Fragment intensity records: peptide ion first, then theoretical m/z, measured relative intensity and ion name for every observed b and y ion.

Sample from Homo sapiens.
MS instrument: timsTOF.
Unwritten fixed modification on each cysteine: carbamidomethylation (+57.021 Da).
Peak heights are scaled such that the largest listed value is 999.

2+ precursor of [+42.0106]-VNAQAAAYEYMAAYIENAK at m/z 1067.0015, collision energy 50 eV
256.129	287	b2
455.225	751	b4
461.235	341	y4
526.262	751	b5
574.320	325	y5
597.299	999	b6
668.336	333	b7
737.383	209	y6
808.420	496	y7
831.400	434	b8
879.457	527	y8
1010.498	472	y9
1123.505	581	b10
1173.561	488	y10
1302.604	426	y11
1536.704	364	y13

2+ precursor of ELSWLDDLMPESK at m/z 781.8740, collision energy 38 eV
234.145	500	y2
243.134	176	b2
330.166	227	b3
363.187	68	y3
460.240	999	y4
516.245	222	b4
591.281	244	y5
629.329	165	b5
704.365	202	y6
744.356	189	b6
819.392	238	y7
859.383	108	b7
934.419	792	y8
972.467	97	b8
1047.503	854	y9
1103.508	84	b9
1200.561	51	b10
1233.582	176	y10
1320.614	172	y11

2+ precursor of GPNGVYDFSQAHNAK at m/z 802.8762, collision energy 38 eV
425.214	999	b5
540.289	579	y5
1065.464	300	b10
1273.560	556	b12
1279.607	263	y11

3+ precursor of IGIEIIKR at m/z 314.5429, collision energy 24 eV
303.214	216	y2
416.298	744	y3
529.382	323	y4
658.425	999	y5
771.509	235	y6

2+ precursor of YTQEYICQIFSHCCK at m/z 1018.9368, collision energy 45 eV
467.174	198	y3
522.219	423	b4
604.233	379	y4
685.283	472	b5
691.265	143	y5
798.367	170	b6
838.333	999	y6
951.418	412	y7
958.398	313	b7
1086.456	390	b8
1239.507	329	y9
1352.591	395	y10
1644.697	274	y12

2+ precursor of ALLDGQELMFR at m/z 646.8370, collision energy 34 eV
298.213	392	b3
322.187	439	y2
413.239	284	b4
453.228	280	y3
566.312	812	y4
695.354	176	y5
823.413	201	y6
880.435	999	y7
995.461	467	y8
1108.546	241	y9
1118.555	399	b10

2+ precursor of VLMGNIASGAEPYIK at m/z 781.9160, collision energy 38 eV
213.160	906	b2
260.197	743	y2
401.222	643	b4
515.265	418	b5
520.313	999	y4
628.349	713	b6
649.356	372	y5
699.386	418	b7
720.393	743	y6
777.414	480	y7
786.418	542	b8
864.446	550	y8
914.476	658	b10
935.483	713	y9
1043.519	511	b11
1048.567	488	y10
1162.610	604	y11
1219.632	410	y12
1350.672	751	y13